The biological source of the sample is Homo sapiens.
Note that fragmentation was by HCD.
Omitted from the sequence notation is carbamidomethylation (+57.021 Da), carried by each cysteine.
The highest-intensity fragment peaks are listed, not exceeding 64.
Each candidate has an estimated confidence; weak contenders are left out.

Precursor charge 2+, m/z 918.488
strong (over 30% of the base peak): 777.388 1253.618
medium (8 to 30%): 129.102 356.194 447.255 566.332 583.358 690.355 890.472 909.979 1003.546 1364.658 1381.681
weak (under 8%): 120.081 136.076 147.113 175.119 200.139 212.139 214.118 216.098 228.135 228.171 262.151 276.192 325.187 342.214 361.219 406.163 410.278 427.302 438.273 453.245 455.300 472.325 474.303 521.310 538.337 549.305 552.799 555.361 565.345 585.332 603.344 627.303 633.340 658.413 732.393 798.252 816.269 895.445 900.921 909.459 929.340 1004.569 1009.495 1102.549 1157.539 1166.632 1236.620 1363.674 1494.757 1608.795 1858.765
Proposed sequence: KVNLQPFNYEEIVSR (confidence 99%)
PTMs: none | Formula: C83H130N22O25 | Protein: Epidermal growth factor-like protein 6 (EGFL6, Q8IUX8) | Position in protein: 310-324 | Organism: Homo sapiens
Explained peaks: y1 at 175.119, y2 at 262.151, y3 at 361.219, y4 at 474.303, y5 at 603.344, y6 at 732.393, y7 at 895.445, y8 at 1009.495, y10 at 1253.618, y10²⁺ at 627.303, y11 at 1381.681, y12 at 1494.757, y13 at 1608.795, b2 at 228.171, b3 at 342.214, b4 at 455.300, b5 at 583.358, b9²⁺ at 552.799, y5-H2O at 585.332, y11-H2O at 1363.674, y11-NH3 at 1364.658, b3-NH3 at 325.187, b4-NH3 at 438.273, b5-H2O at 565.345, b5-NH3 at 566.332, a4 at 427.302, a5 at 555.361, precursor-NH3²⁺ at 909.979, internal NL-CO at 200.139, internal VN at 214.118, internal NL at 228.135, internal NLQ at 356.194, internal NLQP at 453.245, Imm-F at 120.081, Imm-Y at 136.076